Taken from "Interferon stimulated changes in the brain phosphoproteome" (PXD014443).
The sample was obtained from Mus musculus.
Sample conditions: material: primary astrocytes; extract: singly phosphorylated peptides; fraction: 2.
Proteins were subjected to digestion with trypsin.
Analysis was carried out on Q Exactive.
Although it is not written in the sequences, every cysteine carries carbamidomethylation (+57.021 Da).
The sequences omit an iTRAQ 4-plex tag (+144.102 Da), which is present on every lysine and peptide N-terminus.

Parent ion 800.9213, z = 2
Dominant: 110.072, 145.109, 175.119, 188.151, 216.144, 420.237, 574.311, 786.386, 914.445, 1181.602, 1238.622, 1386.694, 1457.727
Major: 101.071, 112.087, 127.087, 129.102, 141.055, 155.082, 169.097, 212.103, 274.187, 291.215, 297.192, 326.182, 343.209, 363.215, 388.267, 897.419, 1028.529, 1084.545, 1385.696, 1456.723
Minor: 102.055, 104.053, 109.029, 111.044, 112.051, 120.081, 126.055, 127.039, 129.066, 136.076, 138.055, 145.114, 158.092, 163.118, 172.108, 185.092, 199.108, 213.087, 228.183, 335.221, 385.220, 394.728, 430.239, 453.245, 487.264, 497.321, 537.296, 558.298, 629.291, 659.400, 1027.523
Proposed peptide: AFGPGLQGGNAGSPAR
Match confidence: 99%
Modified residues: only the fixed ones
Elemental formula: C66[13C]3H109N22[15N]O21
Calculated mass: 1599.8239 Da
Precursor error: +2.6 ppm
Explained intensity: 68%
Bond coverage: 12 of 15
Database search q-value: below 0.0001
Measured neutral mass: 1599.828 Da
Order taken from the database: G8-N10, P14-A15
Fragment assignments:
  101.071 imm. Q
  112.087 imm. R-NH3
  120.081 imm. F
  127.087 GP-CO internal
  129.066 AG internal
  145.109 intact tag
  155.082 GP internal
  158.092 y1-NH3
  169.097 PA internal
  175.119 y1
  185.092 SP internal
  188.151 a1
  212.103 GPG internal
  216.144 b1
  326.182 y3-NH3
  335.221 a2
  343.209 y3
  363.215 b2
  420.237 b3
  430.239 y4
  453.245 PGLQG internal
  487.264 y5
  558.298 y6
  574.311 b5
  786.386 y9
  897.419 y10-NH3
  914.445 y10
  1027.523 y11
  1084.545 y12
  1181.602 y13
  1238.622 y14
  1385.696 y15
  1386.694 y15 isotope